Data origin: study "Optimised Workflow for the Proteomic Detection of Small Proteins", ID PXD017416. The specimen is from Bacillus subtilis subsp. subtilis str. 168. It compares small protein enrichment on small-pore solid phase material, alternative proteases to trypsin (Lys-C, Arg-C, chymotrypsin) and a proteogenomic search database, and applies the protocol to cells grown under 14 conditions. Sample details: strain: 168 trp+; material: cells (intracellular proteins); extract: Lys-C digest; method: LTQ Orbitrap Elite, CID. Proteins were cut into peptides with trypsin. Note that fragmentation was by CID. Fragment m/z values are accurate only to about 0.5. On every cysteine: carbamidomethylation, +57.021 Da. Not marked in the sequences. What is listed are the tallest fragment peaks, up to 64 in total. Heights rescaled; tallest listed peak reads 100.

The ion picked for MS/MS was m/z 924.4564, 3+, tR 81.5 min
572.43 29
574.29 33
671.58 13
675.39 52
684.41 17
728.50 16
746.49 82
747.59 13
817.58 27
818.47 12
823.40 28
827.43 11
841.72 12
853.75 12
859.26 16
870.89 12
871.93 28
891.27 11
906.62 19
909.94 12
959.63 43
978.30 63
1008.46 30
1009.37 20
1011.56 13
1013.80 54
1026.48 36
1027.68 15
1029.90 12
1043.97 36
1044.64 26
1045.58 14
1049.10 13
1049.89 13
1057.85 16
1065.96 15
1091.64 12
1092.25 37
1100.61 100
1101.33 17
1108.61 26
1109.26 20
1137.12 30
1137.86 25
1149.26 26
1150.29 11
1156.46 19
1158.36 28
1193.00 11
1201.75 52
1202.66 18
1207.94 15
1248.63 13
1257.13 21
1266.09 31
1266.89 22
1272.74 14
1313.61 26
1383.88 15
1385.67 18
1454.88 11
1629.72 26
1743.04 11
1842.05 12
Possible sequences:
- EEVVDPEDIDMLQ[Deamidated]DLVLAATNEALK | 95%
Modified residues: deamidation on Q13
Elemental formula: C119H195N27O46S
Backbone bonds with an ion: 13 of 24
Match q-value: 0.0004
Neutral mass: 2770.347 Da
Stretches of unproven order: E1-V3, P6-I9, D10-M11, Q13-D14, V16-L17, E22-K25
Marked peaks: {"b(5)": 572.43, "y(5)": 574.29, "y(6)": 675.39, "b(12)-H2O++": 684.41, "y(7)-H2O": 728.50, "y(7)": 746.49, "y(7) iso1": 747.59, "y(8)": 817.58, "y(8) iso1": 818.47, "b(15)++": 871.93, "b(17)++": 978.30, "b(9)-H2O": 1008.46, "b(9)-H2O iso1": 1009.37, "y(10)-H2O": 1011.56, "b(18)++": 1013.80, "b(9)": 1026.48, "b(9) iso1": 1027.68, "b(19)++": 1049.10, "y(20)++": 1100.61, "y(21)-H2O++": 1149.26, "b(21)++": 1156.46, "y(21)++": 1158.36, "y(22)++": 1207.94, "b(11)": 1272.74, "b(12)": 1385.67, "b(14)": 1629.72, "b(16) or y(17)-NH3": 1842.05}